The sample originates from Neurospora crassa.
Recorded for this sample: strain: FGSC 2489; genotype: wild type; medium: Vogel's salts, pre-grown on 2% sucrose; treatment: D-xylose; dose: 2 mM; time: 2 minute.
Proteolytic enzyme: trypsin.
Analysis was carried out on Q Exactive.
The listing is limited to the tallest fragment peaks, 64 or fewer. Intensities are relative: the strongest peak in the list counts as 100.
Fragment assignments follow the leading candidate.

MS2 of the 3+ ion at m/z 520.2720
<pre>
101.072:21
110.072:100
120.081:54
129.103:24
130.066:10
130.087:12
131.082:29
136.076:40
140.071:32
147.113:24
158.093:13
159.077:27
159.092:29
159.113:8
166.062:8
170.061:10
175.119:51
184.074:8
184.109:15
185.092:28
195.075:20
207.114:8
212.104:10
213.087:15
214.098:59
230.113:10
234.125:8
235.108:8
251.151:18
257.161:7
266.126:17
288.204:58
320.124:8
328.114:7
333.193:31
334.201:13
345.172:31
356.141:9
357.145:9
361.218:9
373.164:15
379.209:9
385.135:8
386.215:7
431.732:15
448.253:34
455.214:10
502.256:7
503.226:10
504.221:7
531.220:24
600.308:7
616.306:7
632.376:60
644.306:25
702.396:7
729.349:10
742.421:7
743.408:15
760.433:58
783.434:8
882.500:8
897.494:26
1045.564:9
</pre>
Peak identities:
- 175.119: y1 +R
- 361.218: y3 +SV
- 448.253: y4 +S
- 632.376: y6 +LA
- 760.433: y7 +Q
- 897.494: y8 +H
- 230.113: b2 +QT
- 158.093: y1-NH3
- 257.161: y2-NH3
- 502.256: y5-NH3
- 742.421: y7-H2O
- 743.408: y7-NH3
- 212.104: b2-H2O
- 213.087: b2-NH3
- 328.114: b3-NH3
- 385.135: b4-NH3
- 531.220: b5-H2O
- 644.306: b6-H2O
- 455.214: b8-H2O(2+)
- 101.072: a1
- 131.082: int. AS-CO
- 159.077: int. AS
- 251.151: int. LH
- 266.126: int. HQ
- 320.124: int. DGF
- 379.209: int. LHQ
- 110.072: imm H
- 120.081: imm F
Assignment: QTDGFLHQLASSVR (high)
Elemental formula: C67H107N21O22; Error: +2.7 ppm; Share of listed intensity explained: 53%; Cleavages seen: 7 of 13; From protein: SNF2-family ATP dependent chromatin remodeling factor snf21 (crf3-1, Q7RYI6); Organism: Neurospora crassa; Observed mass: 1557.794 Da; Order not fixed by the main ion series: Q1-T2, D3-L6, L9-A10, S12-V13